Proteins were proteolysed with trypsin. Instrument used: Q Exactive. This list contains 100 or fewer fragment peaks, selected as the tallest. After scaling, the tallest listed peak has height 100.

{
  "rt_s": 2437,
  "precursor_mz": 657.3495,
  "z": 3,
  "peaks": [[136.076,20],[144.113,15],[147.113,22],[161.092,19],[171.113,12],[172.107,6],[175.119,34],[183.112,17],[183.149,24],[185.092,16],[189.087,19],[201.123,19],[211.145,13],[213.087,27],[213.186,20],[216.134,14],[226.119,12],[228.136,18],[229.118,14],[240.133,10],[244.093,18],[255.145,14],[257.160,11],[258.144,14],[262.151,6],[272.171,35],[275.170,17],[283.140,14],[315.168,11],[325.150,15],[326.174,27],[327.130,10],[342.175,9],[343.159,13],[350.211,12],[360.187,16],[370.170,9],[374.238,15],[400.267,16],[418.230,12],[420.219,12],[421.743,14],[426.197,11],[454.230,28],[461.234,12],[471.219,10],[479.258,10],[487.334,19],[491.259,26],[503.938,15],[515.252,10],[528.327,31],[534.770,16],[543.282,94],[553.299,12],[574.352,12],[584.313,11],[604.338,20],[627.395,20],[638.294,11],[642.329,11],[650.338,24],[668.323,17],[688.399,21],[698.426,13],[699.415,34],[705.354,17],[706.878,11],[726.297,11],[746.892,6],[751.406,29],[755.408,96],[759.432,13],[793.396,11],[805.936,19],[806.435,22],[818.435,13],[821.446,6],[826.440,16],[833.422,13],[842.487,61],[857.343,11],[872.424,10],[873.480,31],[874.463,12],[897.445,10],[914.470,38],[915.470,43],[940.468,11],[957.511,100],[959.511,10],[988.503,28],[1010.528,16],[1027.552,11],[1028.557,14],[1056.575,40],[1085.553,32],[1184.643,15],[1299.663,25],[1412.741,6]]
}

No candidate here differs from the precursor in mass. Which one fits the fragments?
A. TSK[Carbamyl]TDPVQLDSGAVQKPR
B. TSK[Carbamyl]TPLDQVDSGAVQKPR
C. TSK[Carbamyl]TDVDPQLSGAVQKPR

The answer is TSK[Carbamyl]TPLDQVDSGAVQKPR, option B. How many b and y ions does each candidate match? 15 for A, 22 for B and 13 for C.

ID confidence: very likely
Peak assignments: 161.092 -> a2+; 175.119 -> y1+; 189.087 -> b2+; 228.136 -> internal GAV; 255.145 -> y2-NH3+; 272.171 -> y2+; 315.168 -> internal SGAV; 326.174 -> internal PLD; 342.175 -> b3-H2O+; 343.159 -> b3-NH3+; 360.187 -> b3+; 400.267 -> y3+; 421.743 -> y8++; 454.230 -> internal PLDQ; 461.234 -> b4+; 479.258 -> y9++; 528.327 -> y4+; 553.299 -> internal PLDQV; 584.313 -> y11-NH3++; 627.395 -> y5+; 650.338 -> y12++; 668.323 -> internal PLDQVD; 698.426 -> y6+; 706.878 -> y13++; 746.892 -> y14-NH3++; 755.408 -> y14++; 805.936 -> y15++; 806.435 -> y15++ isotope; 842.487 -> y8+; 897.445 -> b8-NH3+; 914.470 -> b8+; 915.470 -> b8+ isotope; 940.468 -> y9-NH3+; 957.511 -> y9+; 1056.575 -> y10+; 1184.643 -> y11+; 1299.663 -> y12+; 1412.741 -> y13+